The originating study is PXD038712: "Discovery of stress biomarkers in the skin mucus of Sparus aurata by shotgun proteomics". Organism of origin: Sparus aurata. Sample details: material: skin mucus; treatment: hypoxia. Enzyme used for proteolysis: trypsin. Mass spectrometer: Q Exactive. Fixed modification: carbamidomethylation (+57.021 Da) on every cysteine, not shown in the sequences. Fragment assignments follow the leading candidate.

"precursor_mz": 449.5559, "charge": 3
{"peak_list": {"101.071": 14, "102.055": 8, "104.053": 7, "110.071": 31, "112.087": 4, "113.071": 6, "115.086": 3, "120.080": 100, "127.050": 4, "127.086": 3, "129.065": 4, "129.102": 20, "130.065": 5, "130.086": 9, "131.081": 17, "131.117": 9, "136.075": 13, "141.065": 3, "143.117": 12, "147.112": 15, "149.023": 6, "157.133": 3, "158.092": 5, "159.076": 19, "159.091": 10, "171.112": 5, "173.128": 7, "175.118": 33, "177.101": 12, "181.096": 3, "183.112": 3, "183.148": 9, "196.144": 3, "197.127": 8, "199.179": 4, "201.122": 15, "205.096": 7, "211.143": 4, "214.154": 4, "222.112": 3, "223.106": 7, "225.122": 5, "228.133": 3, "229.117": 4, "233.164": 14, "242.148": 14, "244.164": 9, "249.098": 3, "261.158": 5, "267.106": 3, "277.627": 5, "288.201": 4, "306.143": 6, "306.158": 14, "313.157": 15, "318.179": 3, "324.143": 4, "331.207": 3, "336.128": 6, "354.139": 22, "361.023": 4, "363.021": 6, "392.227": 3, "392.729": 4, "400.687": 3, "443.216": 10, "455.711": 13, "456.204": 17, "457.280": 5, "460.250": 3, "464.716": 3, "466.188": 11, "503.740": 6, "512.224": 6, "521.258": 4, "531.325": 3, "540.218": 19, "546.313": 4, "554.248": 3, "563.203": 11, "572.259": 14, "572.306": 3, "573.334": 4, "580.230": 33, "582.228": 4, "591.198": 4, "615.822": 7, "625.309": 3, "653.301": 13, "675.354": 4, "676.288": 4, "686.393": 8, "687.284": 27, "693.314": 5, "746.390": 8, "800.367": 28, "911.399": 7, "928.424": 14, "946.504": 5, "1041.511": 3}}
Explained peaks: 175.118 = y1 +R, 306.158 = y2 +M, 443.216 = y3 +H, 222.112 = y3(2+), 572.259 = y4 +E, 687.284 = y5 +D, 800.367 = y6 +I, 400.687 = y6(2+), 928.424 = y7 +Q, 464.716 = y7(2+), 159.076 = b2 +TG, 306.143 = b3 +F, 158.092 = y1-NH3, 554.248 = y4-H2O, 277.627 = y4-H2O(2+), 911.399 = y7-NH3, 455.711 = y7-H2O(2+), 456.204 = y7-NH3(2+), 141.065 = b2-H2O, 131.081 = a2, 177.101 = GF-CO internal, 201.122 = ID-CO internal, 205.096 = GF internal, 214.154 = LQ-CO internal, 229.117 = ID internal, 233.164 = FL-CO internal, 242.148 = LQ internal, 249.098 = EH-H2O internal, 261.158 = FL internal, 267.106 = EH internal, 318.179 = GFL internal, 101.071 = imm(Q), 102.055 = imm(E), 104.053 = imm(M), 110.071 = imm(H), 112.087 = imm(R-NH3), 120.080 = imm(F)
Ranked matches:
  TGFLQIDEHMR (prob. 0.99)
PTMs: none
Formula: C58H91N17O18S
Monoisotopic mass: 1345.6449 Da
Matched intensity: 53%
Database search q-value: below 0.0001
Species: Sparus aurata